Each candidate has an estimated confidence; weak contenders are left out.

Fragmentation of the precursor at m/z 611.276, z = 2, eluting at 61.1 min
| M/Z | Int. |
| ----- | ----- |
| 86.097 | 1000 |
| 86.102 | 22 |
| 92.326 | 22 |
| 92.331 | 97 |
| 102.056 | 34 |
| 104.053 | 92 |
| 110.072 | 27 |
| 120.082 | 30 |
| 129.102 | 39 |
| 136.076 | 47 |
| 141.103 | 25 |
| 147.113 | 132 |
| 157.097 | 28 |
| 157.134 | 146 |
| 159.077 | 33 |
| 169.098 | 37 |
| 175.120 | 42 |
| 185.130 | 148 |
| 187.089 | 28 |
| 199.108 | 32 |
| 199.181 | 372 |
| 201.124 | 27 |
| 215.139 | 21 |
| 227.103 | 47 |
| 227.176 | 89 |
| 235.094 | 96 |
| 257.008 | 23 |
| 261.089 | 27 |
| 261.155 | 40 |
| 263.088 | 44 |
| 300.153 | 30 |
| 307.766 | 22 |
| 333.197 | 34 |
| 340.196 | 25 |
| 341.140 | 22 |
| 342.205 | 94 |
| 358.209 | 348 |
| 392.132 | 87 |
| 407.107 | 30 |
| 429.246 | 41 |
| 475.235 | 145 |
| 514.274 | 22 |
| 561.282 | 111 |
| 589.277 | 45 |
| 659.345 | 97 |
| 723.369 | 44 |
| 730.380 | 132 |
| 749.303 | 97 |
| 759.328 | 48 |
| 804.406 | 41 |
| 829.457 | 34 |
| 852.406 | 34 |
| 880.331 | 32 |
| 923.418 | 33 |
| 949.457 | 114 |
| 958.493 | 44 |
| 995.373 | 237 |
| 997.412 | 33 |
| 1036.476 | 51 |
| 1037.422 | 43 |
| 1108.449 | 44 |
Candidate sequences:
1) ILDMC[+57.0215]C[+57.0215]APGGK	confident
Calculated monoisotopic mass: 1220.5352 Da
Backbone bonds with an ion: 9 of 10
From protein: 28S rRNA (cytosine-C(5))-methyltransferase (Nop2, Q922K7)
Protein's organism: Mus musculus
Interpreted peaks: 86.097 -> L/I immonium | 104.053 -> M immonium | 129.102 -> y1-H2O | 141.103 -> AP-CO internal | 147.113 -> y1 | 169.098 -> AP internal | 199.181 -> a2 | 227.176 -> b2 | 261.155 -> y3 | 340.196 -> y4-H2O | 342.205 -> b3 | 358.209 -> y4 | 407.107 -> DMC[+57.0215] internal | 429.246 -> y5 | 589.277 -> y6 | 749.303 -> y7 | 995.373 -> y9 | 1108.449 -> y10

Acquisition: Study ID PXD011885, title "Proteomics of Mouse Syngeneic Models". Sample source (organism): Mus musculus. Lysis in 100 mM sodium carbonate; 20,000 g pellet as membrane fraction solubilised in RIPA; FASP digestion with trypsin/LysC; nano-LC C18 EASY-Spray column on Q Exactive, label-free (LFQ). The sample: strain: EL4; tumor type: T cell lymphoma; extract: membrane-enriched fraction. Digestion was done with trypsin. Instrument used: Q Exactive. Fragmentation used: HCD.